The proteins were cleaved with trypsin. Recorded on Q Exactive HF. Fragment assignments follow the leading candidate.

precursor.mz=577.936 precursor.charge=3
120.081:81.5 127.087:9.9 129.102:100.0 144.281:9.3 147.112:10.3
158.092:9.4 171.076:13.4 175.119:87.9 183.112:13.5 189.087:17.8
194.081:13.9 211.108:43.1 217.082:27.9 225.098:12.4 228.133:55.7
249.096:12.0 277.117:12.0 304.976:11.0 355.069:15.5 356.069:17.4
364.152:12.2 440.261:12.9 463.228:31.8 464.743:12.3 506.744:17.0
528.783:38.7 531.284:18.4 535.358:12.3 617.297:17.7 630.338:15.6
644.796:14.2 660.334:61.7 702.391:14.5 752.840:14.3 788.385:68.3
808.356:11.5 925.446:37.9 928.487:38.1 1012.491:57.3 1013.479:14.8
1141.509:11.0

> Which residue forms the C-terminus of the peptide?
R = arginine.

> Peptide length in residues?
Length: 14 residues.

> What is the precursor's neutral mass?
Mass (neutral) 1730.786 Da, computed as (m/z − 1.00728) × 3.

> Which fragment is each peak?
y1	175.119
y4	531.284
y5	660.334
y6	788.385
y7	925.446
y7++	463.228
y8	1012.491
y8++	506.744
y9	1141.509
y10++	644.796
y12++	752.840
b2	228.133
y1-NH3	158.092
y13-NH3++	808.356
b2-NH3	211.108
int. SE-CO	189.087
int. SE	217.082
int. SH	225.098
int. EF	277.117
int. SEF	364.152
Imm-F	120.081

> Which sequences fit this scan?
VQSEFESHQEEQVR
Confidence in the match: 0.99

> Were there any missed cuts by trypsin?
No site was missed.

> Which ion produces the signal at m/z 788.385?
m/z: 788.385 | Ion: y6 | Description: the last 6 residues (QEEQVR), charge 1+

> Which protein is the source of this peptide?
VPS37 C-terminal domain-containing protein (DPMN_107706, A0A9D4K799), residues 275 to 288.